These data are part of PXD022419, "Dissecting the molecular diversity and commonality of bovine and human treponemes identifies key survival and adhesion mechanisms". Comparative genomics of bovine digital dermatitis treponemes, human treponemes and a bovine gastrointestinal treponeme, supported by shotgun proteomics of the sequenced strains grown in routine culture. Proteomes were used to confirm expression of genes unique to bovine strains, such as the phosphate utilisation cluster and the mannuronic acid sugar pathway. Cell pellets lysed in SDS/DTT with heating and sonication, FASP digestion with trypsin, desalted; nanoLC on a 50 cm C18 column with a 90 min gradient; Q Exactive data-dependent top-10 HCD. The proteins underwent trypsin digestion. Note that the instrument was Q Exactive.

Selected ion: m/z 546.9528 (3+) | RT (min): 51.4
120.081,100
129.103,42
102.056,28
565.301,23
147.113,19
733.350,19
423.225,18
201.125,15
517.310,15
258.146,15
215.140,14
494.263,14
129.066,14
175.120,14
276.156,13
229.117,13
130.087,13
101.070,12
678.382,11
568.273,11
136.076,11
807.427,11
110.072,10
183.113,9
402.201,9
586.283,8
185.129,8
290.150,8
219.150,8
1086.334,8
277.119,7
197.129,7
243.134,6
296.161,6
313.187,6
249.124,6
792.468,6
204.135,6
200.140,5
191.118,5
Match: AKSDPSFVEIAAFEK (secure, 99%)
Mods: none; Monoisotopic mass: 1637.8301 Da; Precursor error: +4.0 ppm; Intensity explained: 78%; Bond coverage: 11 of 14; From protein: Methyl-accepting chemotaxis protein (HMPREF9195_00046, A0AA87NS63)
Ion assignments: 102.056: imm E; 120.081: imm F; 129.103: y1-H2O; 130.087: y1-NH3; 147.113: y1; 183.113: b2-NH3; 185.129: int. IA; 200.140: b2; 201.125: int. VE-CO; 215.140: int. EI-CO; 229.117: int. VE; 243.134: int. EI; 249.124: int. FE-CO; 258.146: y2-H2O; 276.156: y2; 277.119: int. FE; 290.150: int. AAF; 402.201: b4; 423.225: y3; 494.263: y4; 565.301: y5; 568.273: b6-H2O; 586.283: b6; 678.382: y6; 733.350: b7; 807.427: y7